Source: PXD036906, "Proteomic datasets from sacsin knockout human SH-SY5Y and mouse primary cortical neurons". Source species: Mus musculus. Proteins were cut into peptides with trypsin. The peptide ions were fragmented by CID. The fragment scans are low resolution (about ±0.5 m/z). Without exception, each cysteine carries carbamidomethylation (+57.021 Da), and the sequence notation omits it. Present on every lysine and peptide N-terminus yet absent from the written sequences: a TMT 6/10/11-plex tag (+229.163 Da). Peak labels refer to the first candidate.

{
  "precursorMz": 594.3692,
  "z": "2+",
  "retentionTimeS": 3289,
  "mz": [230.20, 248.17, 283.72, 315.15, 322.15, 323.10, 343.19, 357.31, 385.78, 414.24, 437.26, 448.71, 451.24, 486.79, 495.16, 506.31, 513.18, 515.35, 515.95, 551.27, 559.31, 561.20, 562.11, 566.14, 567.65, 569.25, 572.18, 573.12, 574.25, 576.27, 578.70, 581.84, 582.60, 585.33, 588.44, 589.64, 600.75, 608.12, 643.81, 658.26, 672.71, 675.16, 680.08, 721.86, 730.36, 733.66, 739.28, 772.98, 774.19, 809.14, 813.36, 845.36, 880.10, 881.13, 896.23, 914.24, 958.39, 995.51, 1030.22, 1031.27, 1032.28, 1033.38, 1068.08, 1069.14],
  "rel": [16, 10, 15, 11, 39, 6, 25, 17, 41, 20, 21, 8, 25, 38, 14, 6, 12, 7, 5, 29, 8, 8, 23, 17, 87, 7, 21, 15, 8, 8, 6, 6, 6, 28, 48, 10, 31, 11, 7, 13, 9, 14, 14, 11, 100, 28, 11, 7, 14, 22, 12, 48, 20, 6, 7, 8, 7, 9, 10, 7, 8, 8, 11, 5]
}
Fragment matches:
mz,ion
675.16,y7
774.19,y8
845.36,y9
343.19,b1
414.24,b2
513.18,b3
813.36,b7
658.26,y7-NH3
495.16,b3-H2O
995.51,b9-H2O
315.15,a1
585.33,parent-H2O^2
Leading candidate: IAVGTAATVR
Confidence: 0.98
Modified residues: only the fixed ones; Formula: C49[13C]4H95N14[15N]O15; Species: Mus musculus; Observed mass: 1186.724 Da; Order taken from the database: G4-A7, T8-R10